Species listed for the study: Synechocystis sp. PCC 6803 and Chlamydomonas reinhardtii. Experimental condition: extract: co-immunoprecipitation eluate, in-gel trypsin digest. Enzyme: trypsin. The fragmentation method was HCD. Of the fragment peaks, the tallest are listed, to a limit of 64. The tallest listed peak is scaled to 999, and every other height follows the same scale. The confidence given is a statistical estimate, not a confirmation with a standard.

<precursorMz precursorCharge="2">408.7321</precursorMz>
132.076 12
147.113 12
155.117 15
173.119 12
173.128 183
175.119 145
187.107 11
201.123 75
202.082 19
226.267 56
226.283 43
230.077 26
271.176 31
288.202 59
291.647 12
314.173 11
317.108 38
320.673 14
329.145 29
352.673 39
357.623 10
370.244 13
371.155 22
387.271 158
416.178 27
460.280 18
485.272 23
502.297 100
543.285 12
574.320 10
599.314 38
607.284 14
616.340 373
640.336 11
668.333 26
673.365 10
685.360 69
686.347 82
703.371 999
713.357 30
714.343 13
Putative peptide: ISNDVLR (prob. 99%)
Molecular formula: C34H61N11O12; Precursor error: -0.6 ppm; Bonds covered: 6 of 6; Observed mass: 815.450 Da; Order not fixed by the main ion series: none
Peaks accounted for: 173.13 = a(2); 175.12 = y(1); 201.12 = b(2); 202.08 = int. SN; 230.08 = int. ND; 271.18 = y(2)-NH3; 288.20 = y(2); 317.11 = int. SND; 329.15 = int. NDV; 370.24 = y(3)-NH3; 387.27 = y(3); 416.18 = int. SNDV; 485.27 = y(4)-NH3; 502.30 = y(4); 599.31 = y(5)-NH3; 616.34 = y(5); 685.36 = y(6)-H2O; 686.35 = y(6)-NH3; 703.37 = y(6)